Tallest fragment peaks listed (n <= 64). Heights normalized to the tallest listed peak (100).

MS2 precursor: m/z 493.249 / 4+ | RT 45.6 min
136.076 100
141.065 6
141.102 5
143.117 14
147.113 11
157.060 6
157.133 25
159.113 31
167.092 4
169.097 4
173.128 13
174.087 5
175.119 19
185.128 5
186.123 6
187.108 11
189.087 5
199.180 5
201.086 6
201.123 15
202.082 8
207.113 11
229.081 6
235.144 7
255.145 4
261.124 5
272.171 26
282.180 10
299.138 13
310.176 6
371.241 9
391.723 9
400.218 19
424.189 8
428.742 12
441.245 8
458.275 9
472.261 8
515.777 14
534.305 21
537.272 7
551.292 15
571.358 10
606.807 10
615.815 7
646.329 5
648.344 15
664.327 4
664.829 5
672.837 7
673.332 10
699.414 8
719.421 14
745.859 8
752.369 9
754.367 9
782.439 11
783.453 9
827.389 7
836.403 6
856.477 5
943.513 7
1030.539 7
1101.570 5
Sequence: ISVYYNEASSHK(cam)YVPR 0.80; ISVYYNEASSH(cam)KYVPR 0.05
Too few site-determining ions to place the modification firmly.
Organism: Mus musculus; Measured neutral mass: 1968.967 Da
Fragment matches for the leading candidate:
  175.119 y1
  272.171 y2
  371.241 y3
  186.123 y3^2
  534.305 y4
  719.421 y5
  856.477 y6
  428.742 y6^2
  943.513 y7
  472.261 y7^2
  1030.539 y8
  515.777 y8^2
  1101.570 y9
  551.292 y9^2
  615.815 y10^2
  672.837 y11^2
  754.367 y12^2
  201.123 b2
  255.145 y2-NH3
  606.807 y10-H2O^2
  664.327 y11-NH3^2
  745.859 y12-NH3^2
  827.389 y13-NH3^2
  282.180 b3-H2O
  173.128 a2
  159.113 internal SV-CO
  169.097 internal SV-H2O
  187.108 internal SV
  201.086 internal EA
  136.076 Imm-Y
  664.829 y11-NH3^2 iso1

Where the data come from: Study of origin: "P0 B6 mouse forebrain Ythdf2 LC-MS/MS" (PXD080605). The sample under study is from Mus musculus. Conditions of this sample: strain: C57BL/6; material: forebrain; time: postnatal day 0; genotype: Mettl14 conditional knockout (Nestin-Cre); treatment: Ythdf2 antibody pull-down; extract: co-immunoprecipitation, in-gel digest. Protein cleavage by trypsin. Setup: Q Exactive Plus, HCD.